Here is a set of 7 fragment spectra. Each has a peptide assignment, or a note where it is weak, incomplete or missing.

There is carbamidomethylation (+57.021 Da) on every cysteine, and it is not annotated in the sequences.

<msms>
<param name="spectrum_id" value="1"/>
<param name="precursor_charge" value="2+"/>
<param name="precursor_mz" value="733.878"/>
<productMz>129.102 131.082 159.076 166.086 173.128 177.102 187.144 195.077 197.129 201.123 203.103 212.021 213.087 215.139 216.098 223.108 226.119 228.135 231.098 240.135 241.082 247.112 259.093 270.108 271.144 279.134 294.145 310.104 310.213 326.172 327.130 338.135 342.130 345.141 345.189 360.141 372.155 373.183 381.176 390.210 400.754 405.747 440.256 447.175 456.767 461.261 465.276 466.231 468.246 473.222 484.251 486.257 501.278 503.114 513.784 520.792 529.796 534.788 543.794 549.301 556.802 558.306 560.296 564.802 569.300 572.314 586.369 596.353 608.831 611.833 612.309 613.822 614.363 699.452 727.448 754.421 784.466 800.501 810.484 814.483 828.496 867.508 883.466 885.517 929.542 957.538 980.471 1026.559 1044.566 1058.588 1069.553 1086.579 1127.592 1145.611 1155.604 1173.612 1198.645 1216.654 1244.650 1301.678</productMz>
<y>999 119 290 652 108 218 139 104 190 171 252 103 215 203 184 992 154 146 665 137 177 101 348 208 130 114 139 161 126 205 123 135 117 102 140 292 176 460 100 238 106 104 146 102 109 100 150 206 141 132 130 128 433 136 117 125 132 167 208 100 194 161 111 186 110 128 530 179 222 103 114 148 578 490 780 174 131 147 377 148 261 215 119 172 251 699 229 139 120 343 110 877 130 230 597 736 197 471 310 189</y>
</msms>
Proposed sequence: RSEKILTEESAGF
Estimated confidence: firm, 99%
Share of listed intensity explained: 54%
Protein: RuvB-like 2 (ruvb-2, Q9GZH2)
Species: Caenorhabditis elegans
Annotated peaks:
* 166.086 = y1
* 216.098 = SAG internal
* 223.108 = y2
* 294.145 = y3
* 342.130 = TEE-H2O internal
* 345.141 = ESAG internal
* 345.189 = a3
* 360.141 = TEE internal
* 373.183 = b3
* 381.176 = y4
* 405.747 = b7-H2O^2
* 447.175 = TEES internal
* 473.222 = LTEE internal
* 484.251 = b4-NH3
* 501.278 = b4
* 534.788 = b9-H2O^2
* 543.794 = b9^2
* 586.369 = a5
* 596.353 = b5-H2O
* 612.309 = y11^2
* 613.822 = b11-H2O^2
* 614.363 = b5
* 699.452 = a6
* 727.448 = b6
* 800.501 = a7
* 810.484 = b7-H2O
* 828.496 = b7
* 929.542 = a8
* 957.538 = b8
* 1058.588 = a9
* 1069.553 = b9-NH3
* 1086.579 = b9
* 1145.611 = a10
* 1155.604 = b10-H2O
* 1173.612 = b10
* 1216.654 = a11
* 1244.650 = b11
* 1301.678 = b12

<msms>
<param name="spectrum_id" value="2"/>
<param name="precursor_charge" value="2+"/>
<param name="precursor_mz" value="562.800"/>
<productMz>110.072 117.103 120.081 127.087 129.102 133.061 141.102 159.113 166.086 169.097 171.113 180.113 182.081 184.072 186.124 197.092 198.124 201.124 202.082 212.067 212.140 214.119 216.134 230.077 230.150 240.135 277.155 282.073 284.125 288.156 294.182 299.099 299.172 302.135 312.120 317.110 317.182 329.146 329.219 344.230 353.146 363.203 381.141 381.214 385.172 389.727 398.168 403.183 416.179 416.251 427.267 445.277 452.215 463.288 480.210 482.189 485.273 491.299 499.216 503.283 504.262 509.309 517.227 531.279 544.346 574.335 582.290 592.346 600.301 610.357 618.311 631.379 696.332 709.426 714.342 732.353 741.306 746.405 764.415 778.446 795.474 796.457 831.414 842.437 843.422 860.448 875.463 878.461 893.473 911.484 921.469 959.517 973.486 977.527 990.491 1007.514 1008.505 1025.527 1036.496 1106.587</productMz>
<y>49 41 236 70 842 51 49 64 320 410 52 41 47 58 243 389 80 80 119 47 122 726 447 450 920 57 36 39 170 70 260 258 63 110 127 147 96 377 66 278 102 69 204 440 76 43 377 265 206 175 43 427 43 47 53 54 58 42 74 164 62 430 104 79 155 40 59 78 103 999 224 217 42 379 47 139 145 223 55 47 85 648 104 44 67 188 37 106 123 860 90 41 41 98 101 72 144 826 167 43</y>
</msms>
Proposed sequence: VNDSVTKSKF
Estimated confidence: firm, 99%
Share of listed intensity explained: 70%
Protein: Adenosylhomocysteinase (ahcy-1, P27604)
Species: Caenorhabditis elegans
Annotated peaks:
* 120.081 = imm. F
* 166.086 = y1
* 186.124 = a2
* 197.092 = b2-NH3
* 198.124 = KS-H2O internal
* 201.124 = VT internal
* 202.082 = ND-CO internal
* 212.140 = TK-H2O internal
* 214.119 = b2
* 216.134 = KS internal
* 230.077 = ND internal
* 230.150 = TK internal
* 277.155 = y2-NH3
* 284.125 = DSV-H2O internal
* 288.156 = SVT internal
* 294.182 = y2
* 299.099 = NDS-H2O internal
* 299.172 = TKS-H2O internal
* 302.135 = DSV internal
* 312.120 = b3-NH3
* 317.110 = NDS internal
* 317.182 = TKS internal
* 329.146 = b3
* 329.219 = VTK internal
* 344.230 = KSK internal
* 363.203 = y3-H2O
* 381.214 = y3
* 389.727 = y7-H2O^2
* 398.168 = b4-H2O
* 403.183 = DSVT internal
* 416.179 = b4
* 416.251 = SVTK internal
* 445.277 = TKSK internal
* 491.299 = y4-H2O
* 504.262 = y9-H2O^2
* 509.309 = y4
* 592.346 = y5-H2O
* 610.357 = y5
* 709.426 = y6
* 778.446 = y7-H2O
* 796.457 = y7
* 831.414 = b8
* 893.473 = y8-H2O
* 911.484 = y8
* 959.517 = b9
* 1007.514 = y9-H2O
* 1008.505 = y9-NH3
* 1025.527 = y9

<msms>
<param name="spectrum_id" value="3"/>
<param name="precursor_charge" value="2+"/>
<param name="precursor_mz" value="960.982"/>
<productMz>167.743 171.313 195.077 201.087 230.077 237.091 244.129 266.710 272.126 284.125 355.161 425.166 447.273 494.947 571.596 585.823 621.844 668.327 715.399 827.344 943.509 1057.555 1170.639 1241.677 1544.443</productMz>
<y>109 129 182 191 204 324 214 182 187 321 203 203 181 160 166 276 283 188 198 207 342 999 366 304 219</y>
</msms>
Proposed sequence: KGVTTVELDNLAAETAASM
Estimated confidence: good, 90%
Share of listed intensity explained: 57%
Protein: Ribonucleoside-diphosphate reductase large subunit (rnr-1, Q03604)
Species: Caenorhabditis elegans
Annotated peaks:
* 201.087 = AE internal
* 230.077 = DN internal
* 237.091 = y2
* 244.129 = TAA internal
* 272.126 = AAE internal
* 585.823 = b11^2
* 715.399 = b7
* 943.509 = b9
* 1057.555 = b10
* 1170.639 = b11
* 1241.677 = b12

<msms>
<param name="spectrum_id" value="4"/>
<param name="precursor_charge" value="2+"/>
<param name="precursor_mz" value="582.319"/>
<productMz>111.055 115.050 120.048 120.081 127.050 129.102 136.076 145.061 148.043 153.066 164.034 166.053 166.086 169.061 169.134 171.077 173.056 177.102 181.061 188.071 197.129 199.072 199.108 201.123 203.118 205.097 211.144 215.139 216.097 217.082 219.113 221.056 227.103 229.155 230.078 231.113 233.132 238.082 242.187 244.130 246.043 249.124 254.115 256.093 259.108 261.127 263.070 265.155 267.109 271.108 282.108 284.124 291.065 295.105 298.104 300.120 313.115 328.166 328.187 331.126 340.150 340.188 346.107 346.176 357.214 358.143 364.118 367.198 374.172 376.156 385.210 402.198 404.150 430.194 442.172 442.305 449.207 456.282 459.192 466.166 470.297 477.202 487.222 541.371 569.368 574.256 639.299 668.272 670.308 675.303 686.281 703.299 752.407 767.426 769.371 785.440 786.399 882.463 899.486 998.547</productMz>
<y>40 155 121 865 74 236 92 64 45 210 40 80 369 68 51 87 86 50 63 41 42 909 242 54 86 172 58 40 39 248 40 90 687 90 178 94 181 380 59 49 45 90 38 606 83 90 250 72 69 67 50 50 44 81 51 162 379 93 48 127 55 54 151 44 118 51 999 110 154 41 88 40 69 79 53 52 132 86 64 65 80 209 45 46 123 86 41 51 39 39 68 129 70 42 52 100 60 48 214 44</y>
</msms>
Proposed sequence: LKDIVTDNVF
Estimated confidence: good, 95%
Share of listed intensity explained: 19%
Protein: Nucleolar protein dao-5 (dao-5, Q9XVS4)
Species: Caenorhabditis elegans
Annotated peaks:
* 120.081 = imm. F
* 166.086 = y1
* 242.187 = b2
* 265.155 = y2
* 340.188 = b3-NH3
* 357.214 = b3
* 442.305 = a4
* 470.297 = b4
* 477.202 = y4-NH3
* 541.371 = a5
* 569.368 = b5
* 767.426 = b7-H2O
* 785.440 = b7
* 882.463 = b8-NH3
* 899.486 = b8
* 998.547 = b9

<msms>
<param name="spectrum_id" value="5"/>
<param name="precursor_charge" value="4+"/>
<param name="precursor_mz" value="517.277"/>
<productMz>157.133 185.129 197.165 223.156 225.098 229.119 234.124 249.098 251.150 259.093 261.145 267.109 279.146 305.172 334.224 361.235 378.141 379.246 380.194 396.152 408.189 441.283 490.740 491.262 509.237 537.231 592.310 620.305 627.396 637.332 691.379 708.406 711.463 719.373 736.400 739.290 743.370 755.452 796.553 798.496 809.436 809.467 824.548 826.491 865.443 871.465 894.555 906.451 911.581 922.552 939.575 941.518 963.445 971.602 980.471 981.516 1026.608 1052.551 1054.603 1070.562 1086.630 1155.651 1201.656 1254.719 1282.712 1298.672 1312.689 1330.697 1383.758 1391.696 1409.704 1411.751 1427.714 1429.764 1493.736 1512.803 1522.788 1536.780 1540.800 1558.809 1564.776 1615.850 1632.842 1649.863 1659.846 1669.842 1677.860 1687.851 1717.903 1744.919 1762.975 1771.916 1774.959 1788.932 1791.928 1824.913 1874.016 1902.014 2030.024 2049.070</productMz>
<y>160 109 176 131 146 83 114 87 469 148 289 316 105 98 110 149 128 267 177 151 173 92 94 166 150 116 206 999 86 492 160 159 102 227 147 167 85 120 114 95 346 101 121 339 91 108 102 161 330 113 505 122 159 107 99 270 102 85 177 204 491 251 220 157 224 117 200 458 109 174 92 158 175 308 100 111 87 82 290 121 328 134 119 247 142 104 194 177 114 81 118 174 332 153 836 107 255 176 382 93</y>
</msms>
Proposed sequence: KLHEEVEDDRKVKQALE
Estimated confidence: firm, 99%
Share of listed intensity explained: 38%
Protein: Putative H/ACA ribonucleoprotein complex subunit 4 (dkc-1, O17919)
Species: Caenorhabditis elegans
Annotated peaks:
* 261.145 = y2
* 361.235 = b3-H2O
* 378.141 = HEE-H2O internal
* 379.246 = b3
* 380.194 = LHE internal
* 396.152 = HEE internal
* 441.283 = KQAL internal
* 490.740 = b8^2
* 491.262 = b4-NH3
* 509.237 = LHEE internal
* 620.305 = b5-NH3
* 637.332 = b5
* 708.406 = a6
* 719.373 = b6-NH3
* 736.400 = b6
* 865.443 = b7
* 963.445 = b8-NH3
* 971.602 = y8
* 980.471 = b8
* 1086.630 = y9
* 1201.656 = y10
* 1312.689 = y11-H2O
* 1330.697 = y11
* 1411.751 = y12-H2O
* 1429.764 = y12
* 1540.800 = y13-H2O
* 1558.809 = y13
* 1669.842 = y14-H2O
* 1687.851 = y14
* 1717.903 = b14-NH3
* 1788.932 = b15-NH3
* 1824.913 = y15
* 1902.014 = b16-NH3

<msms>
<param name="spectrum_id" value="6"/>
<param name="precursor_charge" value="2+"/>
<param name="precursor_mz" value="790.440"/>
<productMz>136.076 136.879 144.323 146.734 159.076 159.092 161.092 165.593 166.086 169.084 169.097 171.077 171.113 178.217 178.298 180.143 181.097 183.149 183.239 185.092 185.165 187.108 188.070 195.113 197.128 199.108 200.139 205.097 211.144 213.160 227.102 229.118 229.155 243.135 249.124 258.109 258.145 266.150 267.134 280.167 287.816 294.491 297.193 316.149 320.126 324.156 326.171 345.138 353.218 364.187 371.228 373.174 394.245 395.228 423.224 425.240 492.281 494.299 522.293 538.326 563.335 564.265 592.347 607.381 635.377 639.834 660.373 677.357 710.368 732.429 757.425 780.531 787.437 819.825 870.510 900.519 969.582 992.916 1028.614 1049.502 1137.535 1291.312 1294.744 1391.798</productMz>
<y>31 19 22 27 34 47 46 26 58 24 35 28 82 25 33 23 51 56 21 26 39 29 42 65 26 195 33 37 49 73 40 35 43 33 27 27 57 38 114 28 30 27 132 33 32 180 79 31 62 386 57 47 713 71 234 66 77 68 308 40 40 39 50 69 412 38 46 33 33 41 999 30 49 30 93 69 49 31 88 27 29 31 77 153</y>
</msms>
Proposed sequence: TSPPEVVIPPAKPTF
Estimated confidence: firm, 99%
Share of listed intensity explained: 64%
Protein: Nuclear Pore complex Protein (npp-9, Q86G90)
Species: Caenorhabditis elegans
Annotated peaks:
* 161.092 = a2
* 166.086 = y1
* 171.077 = b2-H2O
* 249.124 = y2-H2O
* 258.145 = a3
* 266.150 = PPA internal
* 267.134 = y2
* 297.193 = PAK internal
* 324.156 = PPE internal
* 326.171 = PEV internal
* 364.187 = y3
* 394.245 = PPAK internal
* 423.224 = PPEV internal
* 425.240 = PEVV internal
* 492.281 = y4
* 522.293 = PPEVV internal
* 538.326 = PEVVI internal
* 592.347 = PPAKPT internal
* 635.377 = PPEVVI internal
* 660.373 = y6
* 710.368 = b7
* 757.425 = y7
* 870.510 = y8
* 969.582 = y9
* 1294.744 = y12
* 1391.798 = y13

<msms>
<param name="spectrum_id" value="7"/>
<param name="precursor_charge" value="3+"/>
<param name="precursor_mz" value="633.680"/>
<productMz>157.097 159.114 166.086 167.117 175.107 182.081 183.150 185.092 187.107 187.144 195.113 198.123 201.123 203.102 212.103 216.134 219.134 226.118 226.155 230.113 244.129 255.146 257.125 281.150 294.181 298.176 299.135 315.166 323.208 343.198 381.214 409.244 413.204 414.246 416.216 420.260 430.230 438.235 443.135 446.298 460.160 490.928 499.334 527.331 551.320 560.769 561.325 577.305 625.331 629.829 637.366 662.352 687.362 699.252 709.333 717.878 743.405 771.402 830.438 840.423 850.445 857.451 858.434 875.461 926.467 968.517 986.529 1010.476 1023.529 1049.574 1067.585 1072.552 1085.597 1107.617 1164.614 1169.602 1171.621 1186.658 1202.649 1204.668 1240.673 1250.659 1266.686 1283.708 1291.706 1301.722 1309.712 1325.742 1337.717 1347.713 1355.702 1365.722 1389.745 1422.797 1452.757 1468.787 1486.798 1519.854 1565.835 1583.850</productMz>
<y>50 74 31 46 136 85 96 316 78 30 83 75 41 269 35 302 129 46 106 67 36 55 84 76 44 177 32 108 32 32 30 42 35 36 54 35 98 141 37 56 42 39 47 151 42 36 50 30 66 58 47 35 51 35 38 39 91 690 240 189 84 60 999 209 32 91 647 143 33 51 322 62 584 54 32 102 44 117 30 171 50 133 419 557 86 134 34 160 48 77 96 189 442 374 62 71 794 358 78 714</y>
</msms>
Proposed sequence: no confident match

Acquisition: The sample was prepared from Caenorhabditis elegans. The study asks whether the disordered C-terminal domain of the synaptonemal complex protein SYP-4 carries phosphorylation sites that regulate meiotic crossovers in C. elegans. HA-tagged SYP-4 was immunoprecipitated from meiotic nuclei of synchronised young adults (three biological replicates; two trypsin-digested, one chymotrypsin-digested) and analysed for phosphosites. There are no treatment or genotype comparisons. The digest was prepared with chymotrypsin.